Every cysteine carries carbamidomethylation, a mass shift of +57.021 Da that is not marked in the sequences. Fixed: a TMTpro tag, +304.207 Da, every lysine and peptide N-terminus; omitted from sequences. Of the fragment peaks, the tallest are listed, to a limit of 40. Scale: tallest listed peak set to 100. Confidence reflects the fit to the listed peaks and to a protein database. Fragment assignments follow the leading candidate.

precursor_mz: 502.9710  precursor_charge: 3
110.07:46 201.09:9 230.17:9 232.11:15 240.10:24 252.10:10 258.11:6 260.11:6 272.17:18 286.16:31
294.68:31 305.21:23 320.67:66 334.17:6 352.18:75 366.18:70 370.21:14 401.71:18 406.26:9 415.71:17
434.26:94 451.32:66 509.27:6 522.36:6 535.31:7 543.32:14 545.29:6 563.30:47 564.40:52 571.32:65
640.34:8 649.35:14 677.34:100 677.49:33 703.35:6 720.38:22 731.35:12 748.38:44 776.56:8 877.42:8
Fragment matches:
| m/z | ion |
|---|---|
| 451.32 | y1 +K |
| 564.40 | y2 +L |
| 677.49 | y3 +L |
| 776.56 | y4 +V |
| 434.26 | b1 +E |
| 571.32 | b2 +H |
| 286.16 | b2^2+ |
| 731.35 | b3 +C |
| 366.18 | b3^2+ |
| 415.71 | b4^2+ +V |
| 406.26 | a1 |
| 543.32 | a2 |
| 703.35 | a3 |
| 232.11 | CV-CO internal |
| 260.11 | CV internal |
| 110.07 | H immonium |
| 305.21 | cleaved tag |
Likeliest peptide: EHCVLLK (prob. 99%)
Modified residues: only the fixed ones | Molecular formula: C55[13C]14H117N13[15N]4O17S | Calculated monoisotopic mass: 1505.8885 Da | Precursor error: +1.8 ppm | Bond coverage: 6 of 6 | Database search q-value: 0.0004 | Organism: Homo sapiens | Observed mass: 1505.891 Da

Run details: The sample was obtained from Homo sapiens. Sample conditions: material: cells. Digestion was done with trypsin. Note that fragmentation was by HCD.